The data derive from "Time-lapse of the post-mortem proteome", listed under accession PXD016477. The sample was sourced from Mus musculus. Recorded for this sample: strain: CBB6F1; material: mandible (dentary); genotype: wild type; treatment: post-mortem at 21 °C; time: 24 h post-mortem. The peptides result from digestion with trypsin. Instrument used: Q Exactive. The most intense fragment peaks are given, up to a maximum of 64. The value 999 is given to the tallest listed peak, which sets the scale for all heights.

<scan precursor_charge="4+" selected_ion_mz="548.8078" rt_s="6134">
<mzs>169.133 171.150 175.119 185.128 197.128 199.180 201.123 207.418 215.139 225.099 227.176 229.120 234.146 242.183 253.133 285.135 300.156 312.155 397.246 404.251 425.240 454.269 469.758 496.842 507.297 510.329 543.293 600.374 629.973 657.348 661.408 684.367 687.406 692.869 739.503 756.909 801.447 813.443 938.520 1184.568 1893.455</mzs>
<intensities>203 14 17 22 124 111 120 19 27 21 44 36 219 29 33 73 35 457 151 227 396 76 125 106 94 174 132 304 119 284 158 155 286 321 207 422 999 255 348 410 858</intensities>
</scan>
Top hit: AAPVDILKALDFHNSPVGISK [99%]
Formula: C100H162N26O29; Bond coverage: 10 of 20; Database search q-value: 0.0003; Precursor neutral mass: 2191.202 Da; Residues the ladder does not order: A1-L7, L10-D11, P16-V17, G18-I19, S20-K21
Assignments: 169.133 (int PV-CO), 185.128 (int AL), 197.128 (int PV), 199.180 (int IL-CO), 201.123 (int IS), 227.176 (int IL), 229.120 (int DI), 234.146 (y2), 285.135 (int FH), 300.156 (int ALD), 312.155 (int PVD), 404.251 (y4), 425.240 (int PVDI), 454.269 (int PVGIS), 469.758 (y9++), 543.293 (y10++), 600.374 (y6), 657.348 (y12++), 687.406 (y7), 692.869 (y13++), 756.909 (y14++), 801.447 (y8)